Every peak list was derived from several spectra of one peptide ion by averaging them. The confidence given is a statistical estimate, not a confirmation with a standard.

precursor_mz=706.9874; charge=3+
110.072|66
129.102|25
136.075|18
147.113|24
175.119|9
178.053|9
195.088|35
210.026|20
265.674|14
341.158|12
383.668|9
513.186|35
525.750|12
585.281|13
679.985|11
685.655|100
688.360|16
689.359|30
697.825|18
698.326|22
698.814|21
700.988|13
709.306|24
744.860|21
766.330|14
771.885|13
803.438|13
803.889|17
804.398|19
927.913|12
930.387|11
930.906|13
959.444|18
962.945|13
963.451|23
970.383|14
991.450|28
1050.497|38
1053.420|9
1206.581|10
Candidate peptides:
1. HGASC[Carbamidomethyl]PVGM[Oxidation]GVSC[Carbamidomethyl]SADRNIK | 0.99
Modifications: carbamidomethylation on C5, oxidation on M9 and carbamidomethylation on C13; Molecular formula: C83H139N29O30S3; Calculated mass: 2117.9405 Da; Share of listed intensity explained: 70%
Peak identities: H immonium = 110.072, y1-H2O = 129.102, y1 = 147.113, b2 = 195.088, y4^2 = 265.674, b8^2 = 383.668, b5 = 513.186, y9^2 = 525.750, parent-CH4SO^3 = 685.655, parent-H2O^3 = 700.988, b7 = 709.306, b8 = 766.330, y15-CH4SO^2 = 771.885, y7 = 803.438, y15^2 = 803.889, y15^2+i = 804.398, b18^2 = 930.387, y19-CH4SO^2 = 959.444, y18^2 = 962.945, y18^2+i = 963.451, b10 = 970.383, y19^2 = 991.450, y9 = 1050.497, y11 = 1206.581

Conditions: Species sampled: Escherichia coli. Ions fragmented via HCD.